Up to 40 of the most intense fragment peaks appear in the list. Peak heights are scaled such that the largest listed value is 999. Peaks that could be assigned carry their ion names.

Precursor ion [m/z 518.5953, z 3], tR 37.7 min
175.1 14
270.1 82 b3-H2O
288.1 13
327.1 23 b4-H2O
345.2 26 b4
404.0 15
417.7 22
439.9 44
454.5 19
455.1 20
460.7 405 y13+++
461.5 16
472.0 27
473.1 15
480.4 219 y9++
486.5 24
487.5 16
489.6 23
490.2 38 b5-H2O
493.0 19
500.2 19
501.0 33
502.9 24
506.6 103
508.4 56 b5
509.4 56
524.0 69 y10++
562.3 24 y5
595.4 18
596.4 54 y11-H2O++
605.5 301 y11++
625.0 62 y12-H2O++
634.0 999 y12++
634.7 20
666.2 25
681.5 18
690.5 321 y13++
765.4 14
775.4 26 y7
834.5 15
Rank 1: SSLGYSPSNVHVIGH
Certainty: 0.99
Not ruled out: n/a
Share of listed intensity explained: 81%
Bond coverage: 7 of 14
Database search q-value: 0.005
Specificity: one end was not made by the enzyme
Residues the ladder does not order: P7-S8, N9-V10, H11-H15

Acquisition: The digest was prepared with trypsin. The peptide ions were fragmented by CID; the mass spectrometer was LTQ Orbitrap Velos. Fragment m/z values are accurate only to about 0.5.